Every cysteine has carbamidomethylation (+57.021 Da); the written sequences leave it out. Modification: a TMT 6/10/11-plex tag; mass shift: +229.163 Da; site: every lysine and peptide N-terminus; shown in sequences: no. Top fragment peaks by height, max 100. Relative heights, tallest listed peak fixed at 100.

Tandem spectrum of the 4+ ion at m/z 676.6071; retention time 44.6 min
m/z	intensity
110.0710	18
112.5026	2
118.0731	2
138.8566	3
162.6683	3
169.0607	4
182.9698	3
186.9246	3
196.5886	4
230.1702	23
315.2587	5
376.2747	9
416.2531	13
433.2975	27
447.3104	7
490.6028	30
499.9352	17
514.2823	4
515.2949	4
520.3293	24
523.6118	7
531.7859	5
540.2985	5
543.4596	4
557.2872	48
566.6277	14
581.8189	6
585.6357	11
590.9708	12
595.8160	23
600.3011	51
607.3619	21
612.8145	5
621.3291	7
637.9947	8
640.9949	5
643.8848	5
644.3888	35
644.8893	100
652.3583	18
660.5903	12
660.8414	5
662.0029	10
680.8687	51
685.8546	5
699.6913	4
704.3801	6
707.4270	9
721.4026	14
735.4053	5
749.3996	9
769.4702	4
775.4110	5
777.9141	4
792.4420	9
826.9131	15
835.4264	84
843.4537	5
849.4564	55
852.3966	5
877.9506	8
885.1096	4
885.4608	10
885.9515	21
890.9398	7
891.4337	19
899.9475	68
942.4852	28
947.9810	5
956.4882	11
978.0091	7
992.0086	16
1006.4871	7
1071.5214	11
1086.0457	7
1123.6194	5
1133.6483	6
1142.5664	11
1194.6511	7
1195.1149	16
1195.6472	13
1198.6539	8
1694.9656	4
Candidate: RQAQQERDELADEIANSSGK
Confidence in the match: 99%
Formula: C105[13C]8H189N33[15N]2O41; Bonds covered: 11 of 19; Organism: Felis catus; Precursor neutral mass: 2702.399 Da; Stretches of unproven order: R1-D8, L10-A11
Fragment matches:
  230.1702 intact tag
  376.2747 y1
  433.2975 y2
  520.3293 y3
  557.2872 b12^3
  600.3011 b13^3
  607.3619 y4
  612.8145 b8-NH3^2
  621.3291 b8^2
  637.9947 b14^3
  685.8546 b9^2
  699.6913 b16^3
  704.3801 y5-NH3
  721.4026 y5
  775.4110 y6-NH3
  777.9141 b11^2
  792.4420 y6
  826.9131 b12-NH3^2
  835.4264 b12^2
  890.9398 b13-H2O^2
  891.4337 b13-NH3^2
  899.9475 b13^2
  947.9810 b14-NH3^2
  956.4882 b14^2
  992.0086 b15^2

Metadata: This one is from Felis catus. Sample conditions: material: kidney medulla. The protease here was trypsin. The measurements were made on Orbitrap Fusion Lumos.